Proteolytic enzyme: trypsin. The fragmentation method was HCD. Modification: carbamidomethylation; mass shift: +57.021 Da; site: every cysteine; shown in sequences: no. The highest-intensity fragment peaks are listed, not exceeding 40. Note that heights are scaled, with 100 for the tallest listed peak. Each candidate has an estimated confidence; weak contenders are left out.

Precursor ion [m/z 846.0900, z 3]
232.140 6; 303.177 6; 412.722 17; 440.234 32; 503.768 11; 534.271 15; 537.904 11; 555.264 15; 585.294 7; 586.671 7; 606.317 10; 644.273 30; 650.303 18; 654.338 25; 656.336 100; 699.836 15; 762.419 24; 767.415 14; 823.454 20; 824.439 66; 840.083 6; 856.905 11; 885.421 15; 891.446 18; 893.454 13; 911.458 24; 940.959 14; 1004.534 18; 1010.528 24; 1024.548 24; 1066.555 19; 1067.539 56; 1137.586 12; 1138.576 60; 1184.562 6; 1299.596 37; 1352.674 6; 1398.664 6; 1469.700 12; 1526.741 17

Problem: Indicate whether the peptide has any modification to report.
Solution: Yes, it is modified: deamidation on N20.

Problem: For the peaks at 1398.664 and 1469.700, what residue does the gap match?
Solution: gap=71.036; residue=alanine (A); residue mass=71.037

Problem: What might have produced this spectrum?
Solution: {"VDRDVAPGTLCDVAGWGIVN[Deamidated]HAGR": "99%"}

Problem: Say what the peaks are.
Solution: 232.140 (y2 +GR), 303.177 (y3 +A), 440.234 (y4 +H), 555.264 (y5 +N[Deamidated]), 654.338 (y6 +V), 767.415 (y7 +I), 824.439 (y8 +G), 412.722 (y8++), 1010.528 (y9 +W), 1067.539 (y10 +G), 534.271 (y10++), 1138.576 (y11 +A), 1352.674 (y13 +DV), 940.959 (y18++), 585.294 (b5), 656.336 (b6 +A), 911.458 (b9 +PGT), 1024.548 (b10 +L), 1184.562 (b11 +C), 1299.596 (b12 +D), 650.303 (b12++), 1398.664 (b13 +V), 699.836 (b13++), 1469.700 (b14 +A), 1526.741 (b15 +G), 856.905 (b16++ +W), 885.421 (b17++ +G), 893.454 (b9-H2O), 503.768 (b10-H2O++), 840.083 (precursor-H2O+++), 644.273 (internal PGTLCD)